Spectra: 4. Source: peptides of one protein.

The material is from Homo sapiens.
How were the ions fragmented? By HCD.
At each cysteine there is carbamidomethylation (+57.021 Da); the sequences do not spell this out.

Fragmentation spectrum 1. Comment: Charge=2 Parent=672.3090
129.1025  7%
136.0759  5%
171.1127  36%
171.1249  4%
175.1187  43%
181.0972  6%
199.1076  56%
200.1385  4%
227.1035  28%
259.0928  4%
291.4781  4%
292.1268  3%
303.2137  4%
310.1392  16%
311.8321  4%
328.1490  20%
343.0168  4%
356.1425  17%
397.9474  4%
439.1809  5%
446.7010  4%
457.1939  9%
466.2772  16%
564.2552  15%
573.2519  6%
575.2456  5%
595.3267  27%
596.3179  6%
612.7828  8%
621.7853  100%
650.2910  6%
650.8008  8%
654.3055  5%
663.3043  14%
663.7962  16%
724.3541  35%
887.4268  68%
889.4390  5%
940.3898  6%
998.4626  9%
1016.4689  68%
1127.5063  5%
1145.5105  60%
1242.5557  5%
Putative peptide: TPEEYEEYKR 0.99
Ions assigned: y9^2 = 621.7853, y7 = 1016.4689, y6 = 887.4268, y8 = 1145.5105, b2 = 199.1076, y1 = 175.1187, a2 = 171.1127, internal PE = 227.1035, b3 = 328.1490, internal PEE = 356.1425, y3 = 466.2772, p-17^2 = 663.7962, b3-18 = 310.1392, y8-18^2 = 564.2552, p-18^2 = 663.3043, b4 = 457.1939, y7-18 = 998.4626, y9-18^2 = 612.7828, b2-18 = 181.0972, immonium Y = 136.0759, b4-18 = 439.1809, y8-18 = 1127.5063, y9 = 1242.5557, internal EE = 259.0928, y2 = 303.2137

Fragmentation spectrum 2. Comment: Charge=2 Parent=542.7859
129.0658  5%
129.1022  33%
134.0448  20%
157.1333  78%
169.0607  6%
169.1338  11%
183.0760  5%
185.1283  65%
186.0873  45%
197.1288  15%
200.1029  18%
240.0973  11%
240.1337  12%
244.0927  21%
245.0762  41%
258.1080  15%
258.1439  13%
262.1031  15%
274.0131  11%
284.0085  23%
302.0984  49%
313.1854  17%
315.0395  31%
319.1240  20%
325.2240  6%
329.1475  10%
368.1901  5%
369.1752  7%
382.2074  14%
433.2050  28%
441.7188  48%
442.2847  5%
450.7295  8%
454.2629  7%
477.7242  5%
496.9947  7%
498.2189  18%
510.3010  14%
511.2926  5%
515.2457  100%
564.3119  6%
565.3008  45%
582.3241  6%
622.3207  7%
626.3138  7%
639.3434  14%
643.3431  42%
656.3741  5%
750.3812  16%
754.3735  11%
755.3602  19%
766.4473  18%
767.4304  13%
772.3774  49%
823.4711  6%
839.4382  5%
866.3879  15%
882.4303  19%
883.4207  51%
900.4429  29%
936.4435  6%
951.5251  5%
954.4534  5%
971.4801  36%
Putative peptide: LAQEKPVGQD 0.99
Ions assigned: y5 = 515.2457, a2 = 157.1333, b2 = 185.1283, y8-17 = 883.4207, y3-17 = 302.0984, y7 = 772.3774, y8-18^2 = 441.7188, internal GQ = 186.0873, y6 = 643.3431, y2-17 = 245.0762, y9 = 971.4801, y8 = 900.4429, y2-18 = 244.0927, y1 = 134.0448, y3 = 319.1240, y7-17 = 755.3602, y8-18 = 882.4303, y5-17 = 498.2189, b7 = 766.4473, internal AQ = 200.1029, b3 = 313.1854, y2 = 262.1031, internal PV = 197.1288, internal QE = 258.1080, internal PVGQ = 382.2074, internal EK = 258.1439, internal EK-18 = 240.1337, internal PV-28 = 169.1338, internal QE-18 = 240.0973, y7-18 = 754.3735, internal AQE = 329.1475, y8^2 = 450.7295, internal EKPV = 454.2629, y6-17 = 626.3138, internal KPV = 325.2240, b8 = 823.4711, y9-17^2 = 477.7242, b9 = 951.5251, y9-17 = 954.4534

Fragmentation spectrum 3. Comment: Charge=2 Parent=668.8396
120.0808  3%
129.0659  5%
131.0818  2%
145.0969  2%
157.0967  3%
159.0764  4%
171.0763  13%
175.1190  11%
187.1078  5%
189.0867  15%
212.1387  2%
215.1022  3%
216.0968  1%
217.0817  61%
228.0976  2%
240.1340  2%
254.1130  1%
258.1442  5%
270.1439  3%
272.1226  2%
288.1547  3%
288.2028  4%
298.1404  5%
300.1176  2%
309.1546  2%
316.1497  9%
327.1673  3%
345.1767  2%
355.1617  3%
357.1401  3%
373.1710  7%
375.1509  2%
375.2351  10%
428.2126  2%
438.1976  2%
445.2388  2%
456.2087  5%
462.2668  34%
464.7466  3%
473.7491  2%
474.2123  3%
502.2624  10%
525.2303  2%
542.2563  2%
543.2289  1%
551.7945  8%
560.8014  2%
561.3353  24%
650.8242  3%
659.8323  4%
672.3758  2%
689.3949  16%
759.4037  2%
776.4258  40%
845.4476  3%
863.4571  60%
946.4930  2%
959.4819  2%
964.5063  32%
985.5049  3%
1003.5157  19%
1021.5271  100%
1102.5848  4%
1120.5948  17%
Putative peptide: TDVGTSSQVSSLR 0.99
Ions assigned: y10 = 1021.5271, b2 = 217.0817, y8 = 863.4571, y7 = 776.4258, y4 = 462.2668, y9 = 964.5063, y5 = 561.3353, y10-18 = 1003.5157, y11 = 1120.5948, y6 = 689.3949, a2 = 189.0867, y1 = 175.1190, y3 = 375.2351, y10-18^2 = 502.2624, b3 = 316.1497, y11-18^2 = 551.7945, b4 = 373.1710, b5-18 = 456.2087, b3-18 = 298.1404, internal VS = 187.1078, internal VGT = 258.1442, internal GT = 159.0764, p-18^2 = 659.8323, y2 = 288.2028, y11-18 = 1102.5848, b4-18 = 355.1617, internal VG = 157.0967, y8-18 = 845.4476, a3 = 288.1547, internal DV = 215.1022, y4-17 = 445.2388, internal VGT-18 = 240.1340, y11^2 = 560.8014, y7-17 = 759.4037, y9-18 = 946.4930, y9-18^2 = 473.7491, internal DVG = 272.1226, a4 = 345.1767, internal GT-28 = 131.0818, internal SQ = 216.0968

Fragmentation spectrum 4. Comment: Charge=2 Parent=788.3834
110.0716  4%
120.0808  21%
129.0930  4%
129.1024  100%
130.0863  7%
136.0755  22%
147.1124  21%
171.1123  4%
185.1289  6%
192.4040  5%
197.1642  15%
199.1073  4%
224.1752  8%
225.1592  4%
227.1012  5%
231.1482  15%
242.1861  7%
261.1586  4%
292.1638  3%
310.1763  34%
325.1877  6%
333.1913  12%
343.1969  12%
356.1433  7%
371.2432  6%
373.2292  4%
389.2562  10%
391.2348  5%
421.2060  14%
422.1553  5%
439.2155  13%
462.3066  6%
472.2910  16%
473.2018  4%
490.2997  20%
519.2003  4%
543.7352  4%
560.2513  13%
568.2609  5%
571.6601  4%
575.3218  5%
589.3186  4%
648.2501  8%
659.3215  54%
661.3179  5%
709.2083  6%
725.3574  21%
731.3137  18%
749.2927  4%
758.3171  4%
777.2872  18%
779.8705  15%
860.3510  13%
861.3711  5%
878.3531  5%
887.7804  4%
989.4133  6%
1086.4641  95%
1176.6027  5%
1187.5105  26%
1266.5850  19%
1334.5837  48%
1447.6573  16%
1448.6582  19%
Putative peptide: KLFTPEEYEEYK 0.99
Ions assigned: y1-18 = 129.1024, y8 = 1086.4641, y10 = 1334.5837, y2 = 310.1763, y9 = 1187.5105, immonium Y = 136.0755, immonium F = 120.0808, y1 = 147.1124, b4 = 490.2997, b10 = 1266.5850, y11 iso1 = 1448.6582, y5 = 731.3137, b4-18 = 472.2910, y11 = 1447.6573, p-17^2 = 779.8705, y3-18 = 421.2060, y3 = 439.2155, b3 = 389.2562, internal PEEYE = 648.2501, b2-18 = 224.1752, y1-17 = 130.0863, b2 = 242.1861, internal PEE = 356.1433, y7 = 989.4133, b3-18 = 371.2432, a4 = 462.3066, internal PE = 227.1012, internal EEY = 422.1553, y4 = 568.2609, y8^2 = 543.7352, internal TP = 199.1073, b2-17 = 225.1592, internal LF = 261.1586, internal TP-28 = 171.1123, y2-18 = 292.1638

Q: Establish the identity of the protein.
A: Protein FAM221A (FAM221A, A4D161).

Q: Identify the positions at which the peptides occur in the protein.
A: KLFTPEEYEEYK (31-42), TPEEYEEYKR (34-43), LAQEKPVGQD (176-185), TDVGTSSQVSSLR (247-259).

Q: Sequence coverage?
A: 12% (36 of 298 residues).